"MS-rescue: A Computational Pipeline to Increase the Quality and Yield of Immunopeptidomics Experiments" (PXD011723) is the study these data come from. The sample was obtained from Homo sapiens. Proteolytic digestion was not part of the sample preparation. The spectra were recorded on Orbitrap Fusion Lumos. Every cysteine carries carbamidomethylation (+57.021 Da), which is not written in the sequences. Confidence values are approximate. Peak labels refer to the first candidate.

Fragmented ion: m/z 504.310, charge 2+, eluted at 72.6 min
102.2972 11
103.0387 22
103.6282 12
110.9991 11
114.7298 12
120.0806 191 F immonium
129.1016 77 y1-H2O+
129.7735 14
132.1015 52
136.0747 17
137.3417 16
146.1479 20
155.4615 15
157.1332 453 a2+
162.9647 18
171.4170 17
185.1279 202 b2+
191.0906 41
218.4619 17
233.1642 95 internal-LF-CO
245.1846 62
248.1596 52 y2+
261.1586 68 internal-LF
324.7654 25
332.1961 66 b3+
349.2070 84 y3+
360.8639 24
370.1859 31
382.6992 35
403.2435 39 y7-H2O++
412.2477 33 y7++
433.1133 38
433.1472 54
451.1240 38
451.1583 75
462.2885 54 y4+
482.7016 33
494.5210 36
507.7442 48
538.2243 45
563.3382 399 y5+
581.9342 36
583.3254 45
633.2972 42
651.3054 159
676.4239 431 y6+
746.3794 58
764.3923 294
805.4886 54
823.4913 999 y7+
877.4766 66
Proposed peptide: ALFLTLTTK
Estimated confidence: secure, 99%
Intensity explained: 67% | Backbone bonds with an ion: 6 of 8 | Source protein: Cytochrome c oxidase subunit 2 (MT-CO2, P00403) | Location: 41-49 | Species: Homo sapiens | Neutral mass: 1006.605 Da | Order not shown by the fragments: A1-L2, T8-K9